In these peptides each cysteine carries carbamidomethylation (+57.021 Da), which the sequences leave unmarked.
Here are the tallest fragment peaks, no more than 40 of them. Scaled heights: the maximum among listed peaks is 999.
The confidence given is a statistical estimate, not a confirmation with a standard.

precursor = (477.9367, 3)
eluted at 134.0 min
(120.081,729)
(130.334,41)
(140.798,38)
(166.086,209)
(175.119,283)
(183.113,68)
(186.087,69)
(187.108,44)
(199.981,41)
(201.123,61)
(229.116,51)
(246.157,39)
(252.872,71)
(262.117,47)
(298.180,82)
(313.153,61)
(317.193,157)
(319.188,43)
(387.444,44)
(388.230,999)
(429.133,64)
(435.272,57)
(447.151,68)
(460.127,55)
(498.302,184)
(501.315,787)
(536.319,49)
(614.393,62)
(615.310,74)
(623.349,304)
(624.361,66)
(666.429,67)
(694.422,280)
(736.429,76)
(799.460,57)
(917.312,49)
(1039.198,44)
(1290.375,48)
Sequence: IDFASVANIIAAAR
Estimated confidence: 99%
Modified residues: none
Precursor error: +0.1 ppm
Bonds covered: 7 of 13
Source protein: Eukaryotic translation initiation factor 3 subunit K (v1g170558, A7SGZ5)
Organism: Nematostella vectensis
Precursor neutral mass: 1430.788 Da
Fragment annotation:
120.081  immonium F
175.119  y1
186.087  internal AN
187.108  internal SV
201.123  a2
229.116  b2
246.157  y2
317.193  y3
388.230  y4
501.315  y5
614.393  y6
615.310  b6-H2O
Probably mixed in: LREVPVLSTLFR [z=3] - y3 435.272, b4 498.302, y4 536.319, y5 623.349, b6 694.422

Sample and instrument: Source organism: Nematostella vectensis. The sample was digested using trypsin. Which instrument and fragmentation? Q Exactive and HCD.